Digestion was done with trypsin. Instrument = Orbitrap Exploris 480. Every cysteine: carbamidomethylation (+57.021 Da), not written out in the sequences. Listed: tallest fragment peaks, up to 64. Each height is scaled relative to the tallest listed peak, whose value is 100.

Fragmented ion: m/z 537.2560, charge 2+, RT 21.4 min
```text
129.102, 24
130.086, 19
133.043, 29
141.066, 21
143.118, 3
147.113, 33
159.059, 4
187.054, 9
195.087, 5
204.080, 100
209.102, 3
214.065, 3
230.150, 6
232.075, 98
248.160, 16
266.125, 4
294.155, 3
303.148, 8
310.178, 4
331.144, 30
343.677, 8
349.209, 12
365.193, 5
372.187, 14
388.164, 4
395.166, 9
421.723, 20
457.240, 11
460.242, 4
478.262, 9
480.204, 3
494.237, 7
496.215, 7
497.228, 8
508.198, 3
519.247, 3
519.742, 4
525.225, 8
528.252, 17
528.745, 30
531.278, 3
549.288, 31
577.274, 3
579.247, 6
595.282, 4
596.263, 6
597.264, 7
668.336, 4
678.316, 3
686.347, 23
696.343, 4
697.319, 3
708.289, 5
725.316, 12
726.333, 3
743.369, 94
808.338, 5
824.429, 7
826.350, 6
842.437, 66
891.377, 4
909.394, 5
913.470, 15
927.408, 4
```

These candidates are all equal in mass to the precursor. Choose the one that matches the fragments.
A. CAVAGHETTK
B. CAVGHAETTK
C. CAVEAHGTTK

Option: B; peptide: CAVGHAETTK.

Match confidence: 99%
Labelled peaks:
147.113  y1
248.160  y2
349.209  y3
549.288  y5
686.347  y6
343.677  y6++
743.369  y7
372.187  y7++
842.437  y8
421.723  y8++
913.470  y9
457.240  y9++
232.075  b2
331.144  b3
388.164  b4
525.225  b5
596.263  b6
826.350  b8
927.408  b9
129.102  y1-H2O
130.086  y1-NH3
230.150  y2-H2O
460.242  y4-H2O
531.278  y5-H2O
668.336  y6-H2O
824.429  y8-H2O
214.065  b2-H2O
808.338  b8-H2O
909.394  b9-H2O
133.043  a1
204.080  a2
303.148  a3
497.228  a5
528.252  prec-H2O++
528.745  prec-NH3++
195.087  int. GH
209.102  int. HA
266.125  int. GHA
294.155  int. VGH
365.193  int. AVGH
395.166  int. GHAE